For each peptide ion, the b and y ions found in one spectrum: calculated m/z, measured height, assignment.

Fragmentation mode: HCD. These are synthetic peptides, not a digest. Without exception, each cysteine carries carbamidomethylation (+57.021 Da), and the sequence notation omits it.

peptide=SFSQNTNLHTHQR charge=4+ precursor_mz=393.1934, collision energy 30
[175.119,69] (y1)
[235.108,26] (b2)
[303.178,30] (y2)
[339.675,21] (y5++)
[396.217,23] (y6++)
[440.236,74] (y3)
[453.239,61] (y7++)
[503.762,30] (y8++)
[541.284,100] (y4)
[560.784,21] (y9++)
[678.343,59] (y5)

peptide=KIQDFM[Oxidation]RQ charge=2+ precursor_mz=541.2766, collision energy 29
[147.076,18] (y1)
[242.186,24] (b2)
[303.178,7] (y2)
[370.245,10] (b3)
[420.687,6] (y6++)
[450.213,7] (y3)
[468.242,18] (b7++)
[485.272,27] (b4)
[597.281,37] (y4)
[632.340,2] (b5)
[712.308,39] (y5)
[779.376,3] (b6)
[840.367,100] (y6)
[953.451,44] (y7)

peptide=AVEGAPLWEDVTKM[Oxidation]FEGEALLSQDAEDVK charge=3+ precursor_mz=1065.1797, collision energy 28
[147.113,35] (y1)
[171.113,67] (b2)
[246.181,34] (y2)
[300.155,10] (b3)
[357.177,26] (b4)
[361.208,16] (y3)
[428.214,30] (b5)
[490.251,8] (y4)
[561.288,35] (y5)
[638.351,8] (b7)
[676.315,30] (y6)
[804.373,21] (y7)
[891.405,100] (y8)
[910.432,11] (b16++)
[1004.490,53] (y9)
[1063.520,10] (y19++)
[1117.573,36] (y10)
[1121.033,9] (y20++)
[1188.611,23] (y11)
[1259.612,10] (b23++)
[1278.594,17] (y22++)
[1374.675,33] (y13)
[1383.663,42] (y24++)
[1447.692,12] (y26++)
[1503.717,15] (y14)
[1650.786,12] (y15)

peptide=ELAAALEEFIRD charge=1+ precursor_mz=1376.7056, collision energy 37
[243.134,100] (b2)
[290.146,19] (y2)
[314.171,99] (b3)
[385.208,78] (b4)
[403.230,24] (y3)
[456.245,75] (b5)
[550.298,55] (y4)
[569.329,18] (b6)
[679.341,68] (y5)
[698.372,18] (b7)
[827.415,13] (b8)
[1243.668,31] (b11)
[1247.663,16] (y11)

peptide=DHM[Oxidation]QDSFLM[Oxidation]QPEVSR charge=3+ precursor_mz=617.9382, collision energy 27
[175.119,3] (y1)
[253.093,3] (b2)
[262.151,6] (y2)
[294.161,21] (y5++)
[358.190,1] (y6++)
[361.219,4] (y3)
[365.627,3] (b6++)
[431.708,9] (y7++)
[439.161,5] (b7++)
[488.250,6] (y8++)
[490.262,7] (y4)
[495.703,14] (b8++)
[561.784,1] (y9++)
[569.221,10] (b9++)
[587.315,100] (y5)
[633.250,1] (b10++)
[643.214,5] (b5)
[715.373,35] (y6)
[730.246,11] (b6)
[862.409,27] (y7)
[877.315,35] (b7)
[975.493,5] (y8)
[990.399,29] (b8)
[1137.434,8] (b9)
[1265.493,4] (b10)